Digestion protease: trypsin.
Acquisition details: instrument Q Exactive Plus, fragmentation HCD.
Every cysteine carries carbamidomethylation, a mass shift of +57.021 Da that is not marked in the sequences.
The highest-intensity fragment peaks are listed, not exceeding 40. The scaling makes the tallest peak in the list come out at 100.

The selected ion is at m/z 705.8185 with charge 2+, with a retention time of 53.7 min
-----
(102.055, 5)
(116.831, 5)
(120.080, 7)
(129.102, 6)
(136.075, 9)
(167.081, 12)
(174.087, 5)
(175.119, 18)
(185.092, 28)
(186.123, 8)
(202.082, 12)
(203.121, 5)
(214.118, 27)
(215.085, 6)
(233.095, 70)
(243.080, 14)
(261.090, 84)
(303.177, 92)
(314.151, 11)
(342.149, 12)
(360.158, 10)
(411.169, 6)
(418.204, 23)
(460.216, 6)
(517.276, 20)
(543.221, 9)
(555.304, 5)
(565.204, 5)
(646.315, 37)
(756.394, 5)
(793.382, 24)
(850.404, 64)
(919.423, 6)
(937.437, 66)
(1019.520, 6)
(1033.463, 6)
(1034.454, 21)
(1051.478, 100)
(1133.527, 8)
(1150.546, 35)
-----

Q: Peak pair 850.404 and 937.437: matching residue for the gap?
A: Peak-to-peak difference 87.033; matches serine (S), residue mass 87.032.

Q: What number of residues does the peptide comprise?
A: Its length is 12 residues.

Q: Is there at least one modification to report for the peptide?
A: No modifications to list.

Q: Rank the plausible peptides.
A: EMVNSGFEVDQR (99%)

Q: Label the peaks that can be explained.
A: a1 (102.055) | imm. F (120.080) | internal NS-CO (174.087) | y1 (175.119) | internal VN-CO (186.123) | internal NS (202.082) | internal VN (214.118) | a2 (233.095) | b2-H2O (243.080) | b2 (261.090) | y2 (303.177) | b3-H2O (342.149) | b3 (360.158) | y3 (418.204) | y8-H2O++ (460.216) | y4 (517.276) | b5-H2O (543.221) | y5 (646.315) | y6 (793.382) | y7 (850.404) | y8-H2O (919.423) | y8 (937.437) | y9-H2O (1033.463) | y9-NH3 (1034.454) | y9 (1051.478) | y10-NH3 (1133.527) | y10 (1150.546)

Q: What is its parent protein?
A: PROP1-like PPR domain-containing protein (AXG93_2891s1210, A0A176WLQ6), residues 498 to 509.

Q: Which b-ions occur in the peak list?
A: b2 and b3.

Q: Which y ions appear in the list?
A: y1, y2, y3, y4, y5, y6, y7, y8, y9 and y10.